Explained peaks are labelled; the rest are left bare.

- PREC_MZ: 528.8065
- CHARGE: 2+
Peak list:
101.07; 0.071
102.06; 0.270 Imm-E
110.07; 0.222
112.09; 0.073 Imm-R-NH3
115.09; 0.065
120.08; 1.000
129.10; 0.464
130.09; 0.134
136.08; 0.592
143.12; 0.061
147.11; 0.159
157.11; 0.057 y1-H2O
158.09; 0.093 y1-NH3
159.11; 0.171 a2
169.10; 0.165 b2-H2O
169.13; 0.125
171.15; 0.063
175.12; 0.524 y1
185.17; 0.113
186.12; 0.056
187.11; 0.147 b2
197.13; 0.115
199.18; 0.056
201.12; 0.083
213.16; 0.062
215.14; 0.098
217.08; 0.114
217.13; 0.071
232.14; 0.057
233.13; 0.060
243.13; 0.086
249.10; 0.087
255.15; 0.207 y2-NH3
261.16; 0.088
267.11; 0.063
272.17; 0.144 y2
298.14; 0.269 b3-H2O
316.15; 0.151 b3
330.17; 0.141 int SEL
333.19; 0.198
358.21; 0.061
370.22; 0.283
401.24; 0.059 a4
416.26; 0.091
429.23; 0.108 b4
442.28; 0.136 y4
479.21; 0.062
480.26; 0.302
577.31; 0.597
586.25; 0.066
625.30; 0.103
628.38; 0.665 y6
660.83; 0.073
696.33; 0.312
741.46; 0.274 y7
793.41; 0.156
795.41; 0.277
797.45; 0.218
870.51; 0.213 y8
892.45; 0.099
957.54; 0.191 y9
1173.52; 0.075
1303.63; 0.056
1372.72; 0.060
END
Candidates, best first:
1. VSELVSAVPR (0.99)
Chemical formula: C46H81N13O15
Calculated mass: 1055.5975 Da
Explained intensity: 36%
Cleavages seen: 7 of 9
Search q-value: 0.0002
Source protein: Uncharacterized protein (Tb11.02.2760, Q385Q8)
Species: Trypanosoma brucei
Observed mass: 1055.598 Da

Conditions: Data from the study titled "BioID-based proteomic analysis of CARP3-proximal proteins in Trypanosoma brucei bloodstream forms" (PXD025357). The material is from Trypanosoma brucei. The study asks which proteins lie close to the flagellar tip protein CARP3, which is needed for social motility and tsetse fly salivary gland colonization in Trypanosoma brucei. Protease used: trypsin. Acquired on Q Exactive. Processing: isotope clusters collapsed and converted to charge 1; other peaks left as measured.